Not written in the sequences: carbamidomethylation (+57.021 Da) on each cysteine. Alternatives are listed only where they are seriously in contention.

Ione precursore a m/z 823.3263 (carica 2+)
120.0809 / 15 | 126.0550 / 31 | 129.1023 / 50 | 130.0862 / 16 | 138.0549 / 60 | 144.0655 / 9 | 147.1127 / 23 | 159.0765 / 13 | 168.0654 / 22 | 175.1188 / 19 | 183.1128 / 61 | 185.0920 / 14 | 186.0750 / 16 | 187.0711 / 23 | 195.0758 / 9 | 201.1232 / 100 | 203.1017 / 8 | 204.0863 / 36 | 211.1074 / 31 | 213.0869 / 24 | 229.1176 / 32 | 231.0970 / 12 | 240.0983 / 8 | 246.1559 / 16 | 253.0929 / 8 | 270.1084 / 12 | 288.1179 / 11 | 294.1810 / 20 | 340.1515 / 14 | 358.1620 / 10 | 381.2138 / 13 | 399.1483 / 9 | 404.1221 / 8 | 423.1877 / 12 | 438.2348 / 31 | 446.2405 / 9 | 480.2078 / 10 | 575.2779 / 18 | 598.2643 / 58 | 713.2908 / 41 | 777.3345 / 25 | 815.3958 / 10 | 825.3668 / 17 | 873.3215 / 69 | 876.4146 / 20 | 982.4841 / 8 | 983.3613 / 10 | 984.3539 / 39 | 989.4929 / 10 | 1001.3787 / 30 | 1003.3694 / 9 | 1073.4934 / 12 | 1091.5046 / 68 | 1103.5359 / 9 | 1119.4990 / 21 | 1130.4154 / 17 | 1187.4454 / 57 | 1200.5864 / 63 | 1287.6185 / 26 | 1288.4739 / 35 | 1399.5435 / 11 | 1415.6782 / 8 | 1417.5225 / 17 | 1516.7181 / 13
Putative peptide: EVETGEQCDCGSFK
Match probability: 0.99
Runners-up: none
Modified residues: only the fixed ones
Molecular formula: C65H100N18O28S2
Calculated monoisotopic mass: 1644.6396 Da
Precursor mass error: -0.9 ppm
Stretches of unproven order: E1-V2
Peak annotations: 120.08 [imm(F)] | 129.10 [y1-H2O] | 130.09 [y1-NH3] | 147.11 [y1] | 159.08 [TG internal] | 187.07 [GE internal] | 201.12 [a2] | 203.10 [ET-CO internal] | 211.11 [b2-H2O] | 213.09 [ET-H2O internal] | 229.12 [b2] | 231.10 [ET internal] | 270.11 [ETG-H2O internal] | 288.12 [ETG internal] | 294.18 [y2] | 340.15 [b3-H2O] | 358.16 [b3] | 381.21 [y3] | 404.12 [QCD internal] | 438.23 [y4] | 598.26 [y5] | 713.29 [y6] | 873.32 [y7] | 983.36 [y8-H2O] | 984.35 [y8-NH3] | 1001.38 [y8] | 1130.42 [y9] | 1187.45 [y10] | 1417.52 [y12]

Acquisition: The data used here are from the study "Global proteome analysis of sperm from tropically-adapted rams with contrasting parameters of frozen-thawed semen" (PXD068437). Taxonomy: Ovis aries. Label-free shotgun proteomics of sperm from tropically adapted hair rams classified as high or low semen freezability based on the loss of post-thaw motility. Each ram contributed two pooled sperm samples, from odd- and even-numbered collection days, each run in technical duplicate. The aim was to find proteins linked to sperm cryotolerance. Washed sperm lysed in urea buffer, acetone-precipitated, reduced with DTT, alkylated with iodoacetamide, trypsin digested, C18 desalted; nano-UHPLC C18 with 170 min gradient, Q Exactive Plus, positive-mode DDA top-20 HCD, technical duplicates. For digestion, trypsin was used. Acquisition was done on Q Exactive Plus.